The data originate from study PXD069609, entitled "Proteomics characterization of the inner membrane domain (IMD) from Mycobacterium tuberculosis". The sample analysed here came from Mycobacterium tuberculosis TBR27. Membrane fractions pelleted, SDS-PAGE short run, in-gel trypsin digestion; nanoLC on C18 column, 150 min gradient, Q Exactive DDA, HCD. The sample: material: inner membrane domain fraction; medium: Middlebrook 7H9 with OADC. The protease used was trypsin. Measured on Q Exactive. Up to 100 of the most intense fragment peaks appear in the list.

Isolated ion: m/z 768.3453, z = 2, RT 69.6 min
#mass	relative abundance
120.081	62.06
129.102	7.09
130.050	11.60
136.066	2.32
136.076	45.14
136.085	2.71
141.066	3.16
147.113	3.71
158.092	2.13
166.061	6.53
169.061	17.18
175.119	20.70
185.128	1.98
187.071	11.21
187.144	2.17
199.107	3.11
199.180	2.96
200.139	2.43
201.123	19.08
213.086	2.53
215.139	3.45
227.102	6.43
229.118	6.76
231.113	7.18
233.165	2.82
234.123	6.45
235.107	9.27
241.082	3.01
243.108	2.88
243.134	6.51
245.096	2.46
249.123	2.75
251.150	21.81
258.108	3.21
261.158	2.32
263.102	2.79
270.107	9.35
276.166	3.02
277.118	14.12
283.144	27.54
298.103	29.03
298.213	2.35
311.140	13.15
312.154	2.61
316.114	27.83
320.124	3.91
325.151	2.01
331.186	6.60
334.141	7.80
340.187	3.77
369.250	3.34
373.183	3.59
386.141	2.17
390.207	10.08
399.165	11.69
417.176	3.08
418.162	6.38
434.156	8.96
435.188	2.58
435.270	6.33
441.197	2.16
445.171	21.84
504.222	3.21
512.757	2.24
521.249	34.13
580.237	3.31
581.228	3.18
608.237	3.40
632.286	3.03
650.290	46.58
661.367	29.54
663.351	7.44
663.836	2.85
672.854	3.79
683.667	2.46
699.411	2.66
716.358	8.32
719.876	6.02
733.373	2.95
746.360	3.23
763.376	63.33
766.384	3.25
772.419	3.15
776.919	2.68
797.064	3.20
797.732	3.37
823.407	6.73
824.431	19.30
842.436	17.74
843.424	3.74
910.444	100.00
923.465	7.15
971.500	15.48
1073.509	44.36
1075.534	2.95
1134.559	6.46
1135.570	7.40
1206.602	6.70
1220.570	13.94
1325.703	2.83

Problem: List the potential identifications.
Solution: EGEFYFLEMNTR (confidence 0.99)

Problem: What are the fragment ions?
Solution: y(1) (175.12), y(2) (276.17), y(3) (390.21), y(4) (521.25), y(5) (650.29), y(6) (763.38), y(7) (910.44), y(8) (1073.51), y(9) (1220.57), b(2) (187.07), b(3) (316.11), y(1)-NH3 (158.09), y(3)-NH3 (373.18), y(4)-NH3 (504.22), y(5)-H2O (632.29), b(2)-H2O (169.06), b(3)-H2O (298.10), b(4)-H2O (445.17), b(5)-H2O (608.24), internal LE-CO (215.14), internal FL-CO (233.17), internal LE (243.13), internal EF-CO (249.12), internal FL (261.16), internal EF (277.12), internal FY-CO (283.14), internal FY (311.14), internal GEF (334.14), imm F (120.08), imm Y (136.08)

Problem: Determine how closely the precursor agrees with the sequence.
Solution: Against the calculated m/z of 768.3454, the error is -0.1 ppm.

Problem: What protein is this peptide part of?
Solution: Biotin-dependent 3-methylcrotonyl-coenzyme A carboxylase alpha1 subunit (accA2, A0AAQ2Z292), residues 276 to 287 (not unique: other genes encoding it, 2).